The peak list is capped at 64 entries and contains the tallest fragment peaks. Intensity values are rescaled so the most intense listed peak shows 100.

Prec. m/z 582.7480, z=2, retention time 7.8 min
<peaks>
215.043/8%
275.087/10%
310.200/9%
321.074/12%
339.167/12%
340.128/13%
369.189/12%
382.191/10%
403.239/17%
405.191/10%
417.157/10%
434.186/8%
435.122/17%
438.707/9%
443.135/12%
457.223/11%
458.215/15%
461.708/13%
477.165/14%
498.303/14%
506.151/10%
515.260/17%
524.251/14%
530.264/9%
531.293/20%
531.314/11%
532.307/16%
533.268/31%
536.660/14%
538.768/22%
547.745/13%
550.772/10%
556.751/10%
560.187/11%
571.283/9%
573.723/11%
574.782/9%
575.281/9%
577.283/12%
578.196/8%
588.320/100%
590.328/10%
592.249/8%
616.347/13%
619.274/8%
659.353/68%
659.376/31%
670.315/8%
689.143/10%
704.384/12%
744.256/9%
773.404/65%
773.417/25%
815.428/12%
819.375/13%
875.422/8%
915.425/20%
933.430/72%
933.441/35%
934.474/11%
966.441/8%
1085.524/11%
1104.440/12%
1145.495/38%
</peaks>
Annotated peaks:
403.239,y3
531.293,y4
588.320,y5
659.353,y6
773.404,y7
933.430,y8
506.151,b4
571.283,y5-17
915.425,y8-18
458.215,y8-18^2+
744.256,b7-18
Best hit: AC(cam)C(cam)NAGQVER
Probability correct: 99%
Modifications: carbamidomethylation on C2 and carbamidomethylation on C3 | Chemical formula: C43H73N17O17S2 | Matched intensity: 36% | Neutral mass: 1163.481 Da | Residues the ladder does not order: A1-C2, V8-R10

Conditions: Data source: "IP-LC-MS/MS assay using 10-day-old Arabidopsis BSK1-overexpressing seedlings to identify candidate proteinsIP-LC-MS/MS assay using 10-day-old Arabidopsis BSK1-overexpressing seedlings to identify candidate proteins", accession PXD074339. organism=Arabidopsis thaliana. Sample details: material: seedlings; time: 10 days; extract: anti-GFP immunoprecipitation. For digestion, trypsin was used. Acquired on timsTOF Pro with CID.